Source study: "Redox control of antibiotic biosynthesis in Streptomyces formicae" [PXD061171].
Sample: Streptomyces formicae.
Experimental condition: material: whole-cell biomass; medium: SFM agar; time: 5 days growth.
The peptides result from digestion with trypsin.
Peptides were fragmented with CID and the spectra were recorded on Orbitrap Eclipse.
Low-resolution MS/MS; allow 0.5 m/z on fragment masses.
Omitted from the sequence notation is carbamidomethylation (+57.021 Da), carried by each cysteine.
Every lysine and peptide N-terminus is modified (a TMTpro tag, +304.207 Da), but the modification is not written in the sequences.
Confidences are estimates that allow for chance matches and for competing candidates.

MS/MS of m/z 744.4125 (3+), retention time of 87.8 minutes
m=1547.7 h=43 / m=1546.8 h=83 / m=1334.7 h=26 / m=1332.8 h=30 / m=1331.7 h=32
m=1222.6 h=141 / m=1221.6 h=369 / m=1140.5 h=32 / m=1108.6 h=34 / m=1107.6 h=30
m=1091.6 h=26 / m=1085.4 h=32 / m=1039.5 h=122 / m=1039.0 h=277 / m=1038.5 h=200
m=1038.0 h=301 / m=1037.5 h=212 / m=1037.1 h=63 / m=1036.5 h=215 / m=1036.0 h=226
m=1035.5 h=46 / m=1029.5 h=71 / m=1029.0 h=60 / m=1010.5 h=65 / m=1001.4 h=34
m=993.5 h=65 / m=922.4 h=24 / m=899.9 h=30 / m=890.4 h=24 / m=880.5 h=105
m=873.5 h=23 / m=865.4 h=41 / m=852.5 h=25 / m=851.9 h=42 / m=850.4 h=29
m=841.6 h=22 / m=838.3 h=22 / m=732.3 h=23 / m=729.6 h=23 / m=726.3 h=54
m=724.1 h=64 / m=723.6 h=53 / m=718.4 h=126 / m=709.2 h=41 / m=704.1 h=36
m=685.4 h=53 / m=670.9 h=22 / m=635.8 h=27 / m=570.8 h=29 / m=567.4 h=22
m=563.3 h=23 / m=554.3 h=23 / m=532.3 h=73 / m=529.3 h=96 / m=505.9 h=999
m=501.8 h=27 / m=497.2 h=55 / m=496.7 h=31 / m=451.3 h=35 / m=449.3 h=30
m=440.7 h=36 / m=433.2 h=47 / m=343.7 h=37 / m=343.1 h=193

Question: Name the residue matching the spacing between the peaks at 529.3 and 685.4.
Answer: Measured gap 156.1 versus residue mass 156.1: a match to arginine (R).

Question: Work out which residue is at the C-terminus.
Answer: Arginine [R].

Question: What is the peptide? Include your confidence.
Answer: QVWFQLDLPDRPVGTR (firm)

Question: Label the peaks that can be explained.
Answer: 343.1 is y_6^2+, 449.3 is y_8^2+, 505.9 is y_9^2+, 529.3 is y_5, 532.3 is b_2, 563.3 is y_10^2+, 685.4 is y_6, 718.4 is b_3, 850.4 is y_14^2+, 851.9 is b_11^2+, 865.4 is b_4, 880.5 is y_8-NH3, 899.9 is y_15^2+, 993.5 is b_5, 1010.5 is y_9, 1029.0 is b_15^2+, 1107.6 is y_10-H2O, 1108.6 is y_10-NH3, 1221.6 is b_7, 1222.6 is b_7 13C, 1334.7 is b_8, 1546.8 is b_10, 1547.7 is b_10 13C

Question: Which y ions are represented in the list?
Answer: y5, y6, y8, y9, y10, y14 and y15.

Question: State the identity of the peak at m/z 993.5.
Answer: m/z: 993.5 | Ion: b_5 | Description: the first 5 residues (QVWFQ), charge 1+